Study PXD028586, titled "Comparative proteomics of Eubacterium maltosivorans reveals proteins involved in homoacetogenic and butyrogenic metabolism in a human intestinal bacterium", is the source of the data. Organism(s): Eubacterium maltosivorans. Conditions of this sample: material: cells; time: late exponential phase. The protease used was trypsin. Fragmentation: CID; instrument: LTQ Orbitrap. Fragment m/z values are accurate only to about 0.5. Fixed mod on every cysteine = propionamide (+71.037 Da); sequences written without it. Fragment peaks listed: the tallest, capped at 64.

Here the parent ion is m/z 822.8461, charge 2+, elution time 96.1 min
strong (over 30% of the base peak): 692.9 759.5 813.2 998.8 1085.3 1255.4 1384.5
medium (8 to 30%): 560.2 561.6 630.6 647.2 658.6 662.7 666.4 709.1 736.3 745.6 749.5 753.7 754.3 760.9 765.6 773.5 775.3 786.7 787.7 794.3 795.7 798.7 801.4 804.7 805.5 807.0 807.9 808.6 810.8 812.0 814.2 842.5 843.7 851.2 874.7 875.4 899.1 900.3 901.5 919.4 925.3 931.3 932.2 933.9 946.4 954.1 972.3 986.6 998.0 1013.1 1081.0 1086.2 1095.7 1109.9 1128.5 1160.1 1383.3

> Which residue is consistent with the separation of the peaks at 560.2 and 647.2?
The residue matching the gap of 87.0 is serine (S), residue mass 87.0.

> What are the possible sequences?
LFEGLSFDDEDDDK
Probability: 99%

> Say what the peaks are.
mz,ion
736.3,y6
851.2,y7 +D
1085.3,y9 +SF
1255.4,y11 +GL
1384.5,y12 +E
692.9,y12(2+)
560.2,b5
647.2,b6 +S
794.3,b7 +F
1086.2,y9 iso1